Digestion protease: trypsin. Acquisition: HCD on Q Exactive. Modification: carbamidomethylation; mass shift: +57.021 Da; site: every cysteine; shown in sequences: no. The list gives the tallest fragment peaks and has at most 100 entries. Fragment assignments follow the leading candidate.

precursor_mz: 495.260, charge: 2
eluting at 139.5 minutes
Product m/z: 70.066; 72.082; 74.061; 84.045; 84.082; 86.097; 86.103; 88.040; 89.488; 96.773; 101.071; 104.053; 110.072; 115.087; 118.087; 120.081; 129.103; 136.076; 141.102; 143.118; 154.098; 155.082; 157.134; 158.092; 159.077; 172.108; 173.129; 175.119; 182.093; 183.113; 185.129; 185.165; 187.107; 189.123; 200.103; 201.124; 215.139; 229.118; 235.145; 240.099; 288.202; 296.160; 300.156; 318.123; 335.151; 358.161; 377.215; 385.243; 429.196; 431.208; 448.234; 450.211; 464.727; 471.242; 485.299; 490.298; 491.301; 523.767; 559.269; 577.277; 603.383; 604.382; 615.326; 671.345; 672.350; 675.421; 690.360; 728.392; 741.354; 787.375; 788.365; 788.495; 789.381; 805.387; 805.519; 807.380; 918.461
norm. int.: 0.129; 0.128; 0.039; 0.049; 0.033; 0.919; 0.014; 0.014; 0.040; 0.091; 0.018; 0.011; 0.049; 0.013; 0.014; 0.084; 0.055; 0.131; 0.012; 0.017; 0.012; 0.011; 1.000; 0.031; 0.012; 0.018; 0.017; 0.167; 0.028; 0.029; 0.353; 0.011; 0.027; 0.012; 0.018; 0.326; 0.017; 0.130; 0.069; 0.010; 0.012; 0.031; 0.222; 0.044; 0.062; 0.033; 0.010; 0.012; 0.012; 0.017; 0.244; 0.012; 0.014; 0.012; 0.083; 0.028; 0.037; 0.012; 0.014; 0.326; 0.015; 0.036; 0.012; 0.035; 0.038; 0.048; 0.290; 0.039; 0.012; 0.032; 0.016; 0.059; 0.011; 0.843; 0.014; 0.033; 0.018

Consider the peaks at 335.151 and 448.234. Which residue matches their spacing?
Observed 113.083, residue mass 113.084, matched to leucine or isoleucine (L/I).

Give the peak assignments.
175.119 y1 +R; 335.151 y2 +C; 448.234 y3 +L; 577.277 y4 +E; 690.360 y5 +L; 805.387 y6 +D; 185.129 b2 +AI; 300.156 b3 +D; 158.092 y1-NH3; 318.123 y2-NH3; 431.208 y3-NH3; 559.269 y4-H2O; 672.350 y5-H2O; 787.375 y6-H2O; 788.365 y6-NH3; 157.134 a2; 201.124 int(ID-CO); 229.118 int(ID); 358.161 int(DLE); 471.242 int(IDLE); 84.045 imm. E-H2O; 86.097 imm. L/I; 88.040 imm. D

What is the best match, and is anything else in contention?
{"AIDLELCR": "99%"}

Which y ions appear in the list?
y1, y2, y3, y4, y5 and y6.